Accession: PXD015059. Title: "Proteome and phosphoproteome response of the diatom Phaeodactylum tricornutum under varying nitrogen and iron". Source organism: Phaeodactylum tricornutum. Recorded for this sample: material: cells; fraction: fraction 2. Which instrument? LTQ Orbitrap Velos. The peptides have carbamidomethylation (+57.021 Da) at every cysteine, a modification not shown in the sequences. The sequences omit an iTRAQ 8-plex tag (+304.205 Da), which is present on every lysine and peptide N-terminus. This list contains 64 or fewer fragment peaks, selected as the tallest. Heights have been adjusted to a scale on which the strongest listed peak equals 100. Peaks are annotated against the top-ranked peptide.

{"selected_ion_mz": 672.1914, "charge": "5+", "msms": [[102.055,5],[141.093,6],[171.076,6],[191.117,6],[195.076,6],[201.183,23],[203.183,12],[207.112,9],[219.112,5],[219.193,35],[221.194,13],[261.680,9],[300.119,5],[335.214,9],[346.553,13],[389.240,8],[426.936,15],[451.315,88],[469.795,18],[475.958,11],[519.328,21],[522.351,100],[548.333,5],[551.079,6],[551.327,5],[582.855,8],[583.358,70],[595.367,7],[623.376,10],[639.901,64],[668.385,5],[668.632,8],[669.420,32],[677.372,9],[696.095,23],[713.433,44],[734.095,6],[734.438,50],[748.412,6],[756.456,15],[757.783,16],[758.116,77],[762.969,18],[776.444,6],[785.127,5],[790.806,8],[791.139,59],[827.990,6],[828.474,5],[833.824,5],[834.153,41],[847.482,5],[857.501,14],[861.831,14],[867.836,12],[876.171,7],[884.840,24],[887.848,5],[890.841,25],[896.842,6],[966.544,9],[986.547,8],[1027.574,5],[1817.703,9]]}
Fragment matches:
451.32,y1 +K
522.35,y2 +A
261.68,y2^2+
669.42,y3 +F
335.21,y3^2+
756.46,y4 +S
857.50,y5 +T
986.55,y6 +E
966.54,y12^2+
469.80,b3^2+ +SKN
519.33,b4^2+ +V
583.36,b5^2+ +Q
639.90,b6^2+ +I
713.43,b7^2+ +F
762.97,b8^2+ +V
696.10,b10^3+ +EK
734.44,b11^3+ +D
758.12,b12^3+ +A
791.14,b13^3+ +V
834.15,b14^3+ +E
867.84,b15^3+ +T
896.84,b16^3+ +S
191.12,internal FA-CO
219.11,internal FA
548.33,internal KD
677.37,internal EKD
748.41,internal EKDA
776.44,internal VEKD
102.06,immonium E
Top hit: SKNVQIFVEKDAVETSFAK, probability 99%
Chemical formula: C124[13C]28H250N36[15N]4O43
Precursor error: -6.5 ppm
Bonds covered: 15 of 18